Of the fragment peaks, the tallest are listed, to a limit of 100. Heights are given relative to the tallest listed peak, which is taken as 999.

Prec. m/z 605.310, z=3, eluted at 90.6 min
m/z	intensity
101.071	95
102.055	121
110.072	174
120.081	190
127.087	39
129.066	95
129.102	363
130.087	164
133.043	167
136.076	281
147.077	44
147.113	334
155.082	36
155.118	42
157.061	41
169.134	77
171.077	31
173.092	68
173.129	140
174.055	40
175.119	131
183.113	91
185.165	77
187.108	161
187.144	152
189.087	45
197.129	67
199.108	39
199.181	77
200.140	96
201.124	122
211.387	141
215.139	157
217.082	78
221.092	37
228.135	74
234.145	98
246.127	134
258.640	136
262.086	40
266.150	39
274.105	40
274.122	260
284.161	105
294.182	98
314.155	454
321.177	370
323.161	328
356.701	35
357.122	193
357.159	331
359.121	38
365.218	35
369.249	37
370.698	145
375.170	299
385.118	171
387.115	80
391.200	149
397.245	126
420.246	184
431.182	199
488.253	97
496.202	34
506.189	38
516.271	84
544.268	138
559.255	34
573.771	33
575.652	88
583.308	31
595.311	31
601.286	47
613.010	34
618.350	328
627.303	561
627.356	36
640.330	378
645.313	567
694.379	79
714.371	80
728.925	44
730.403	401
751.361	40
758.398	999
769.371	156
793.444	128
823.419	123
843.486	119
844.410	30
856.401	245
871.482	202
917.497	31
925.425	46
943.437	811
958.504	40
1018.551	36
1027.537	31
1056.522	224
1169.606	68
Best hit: RGGC(cam)ITLISSEGYVSSK
Confidence in the match: 99%
Mods: carbamidomethylation on C4
Elemental formula: C76H128N22O27S
Calculated mass: 1812.9040 Da
Matched intensity: 72%
Bonds covered: 13 of 16
From protein: Polymeric immunoglobulin receptor (PIGR, P01833)
Protein positions: 61-77
Protein's organism: Homo sapiens
Fragment matches:
| m/z | ion |
|---|---|
| 102.055 | immonium E |
| 129.102 | y(1)-H2O |
| 130.087 | y(1)-NH3 |
| 133.043 | immonium C(cam) |
| 136.076 | immonium Y |
| 147.113 | y(1) |
| 173.129 | internal IS-CO |
| 183.113 | internal IS-H2O |
| 187.108 | internal VS |
| 187.144 | internal IT-CO |
| 189.087 | internal SE-CO |
| 197.129 | internal IT-H2O |
| 201.124 | internal IS |
| 215.139 | internal IT |
| 217.082 | internal SE |
| 221.092 | internal GY |
| 234.145 | y(2) |
| 246.127 | internal C(cam)I-CO |
| 274.105 | internal SEG |
| 274.122 | internal C(cam)I |
| 314.155 | b(6)-H2O(2+) |
| 321.177 | y(3) |
| 323.161 | b(6)(2+) |
| 357.159 | internal C(cam)IT-H2O |
| 370.698 | b(7)-H2O(2+) |
| 375.170 | internal C(cam)IT |
| 420.246 | y(4) |
| 431.182 | b(4) |
| 488.253 | internal C(cam)ITL |
| 516.271 | a(5) |
| 544.268 | b(5) |
| 583.308 | y(5) |
| 627.303 | b(6)-H2O |
| 640.330 | y(6) |
| 645.313 | b(6) |
| 730.403 | a(7) |
| 751.361 | y(7)-H2O |
| 758.398 | b(7) |
| 769.371 | y(7) |
| 843.486 | a(8) |
| 856.401 | y(8) |
| 871.482 | b(8) |
| 925.425 | y(9)-H2O |
| 943.437 | y(9) |
| 1027.537 | b(10)-H2O |
| 1056.522 | y(10) |
| 1169.606 | y(11) |

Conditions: The sample was sourced from Homo sapiens. Recorded for this sample: material: stimulated saliva; extract: LysC and trypsin digest; method: nano-LC C18 reversed phase, Q Exactive HF, top12 DDA HCD. Fragmentation was done with HCD.